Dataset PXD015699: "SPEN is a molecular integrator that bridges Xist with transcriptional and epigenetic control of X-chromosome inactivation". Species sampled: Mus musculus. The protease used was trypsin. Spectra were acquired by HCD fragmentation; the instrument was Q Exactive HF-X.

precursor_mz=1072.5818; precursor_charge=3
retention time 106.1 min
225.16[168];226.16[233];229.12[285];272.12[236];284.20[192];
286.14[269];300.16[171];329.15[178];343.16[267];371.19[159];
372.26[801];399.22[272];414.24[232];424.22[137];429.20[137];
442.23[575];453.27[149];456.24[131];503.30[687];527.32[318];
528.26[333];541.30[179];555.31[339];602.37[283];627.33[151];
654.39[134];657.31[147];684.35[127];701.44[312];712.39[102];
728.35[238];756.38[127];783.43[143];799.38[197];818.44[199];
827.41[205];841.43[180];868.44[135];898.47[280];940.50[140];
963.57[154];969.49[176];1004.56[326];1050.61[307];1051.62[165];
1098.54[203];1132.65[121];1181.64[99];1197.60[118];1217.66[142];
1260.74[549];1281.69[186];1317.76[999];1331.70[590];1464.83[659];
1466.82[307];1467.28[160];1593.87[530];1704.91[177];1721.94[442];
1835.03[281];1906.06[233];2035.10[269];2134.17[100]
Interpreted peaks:
226.16 internal PK
229.12 internal ID
272.12 internal DGV
284.20 b3
286.14 internal IDG
300.16 internal VEA
371.19 internal LQE
372.26 y3
399.22 b4
429.20 internal EADL
442.23 internal EALQ
456.24 b5
503.30 y4
527.32 a6
555.31 b6
602.37 y5
654.39 b7
701.44 y6
783.43 b8
963.57 y8
969.49 b10
1050.61 y9
1181.64 b12
1260.74 y11
1281.69 y23++
1317.76 y12
1464.83 y13
1593.87 y14
1704.91 y15-NH3
1721.94 y15
1835.03 y16
1906.06 y17
2035.10 y18
2134.17 y19
Rank 1: GLIDGVVEADLVEALQEFGPISYVVVMPKK
Confidence in the match: 99%
PTMs: none
Elemental formula: C148H239N33O44S
Mass error: +1.1 ppm
Share of listed intensity explained: 64%
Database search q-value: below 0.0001
Precursor neutral mass: 3214.724 Da
Order taken from the database: G1-I3, A9-D10, P20-I21, Y23-V24, P28-K30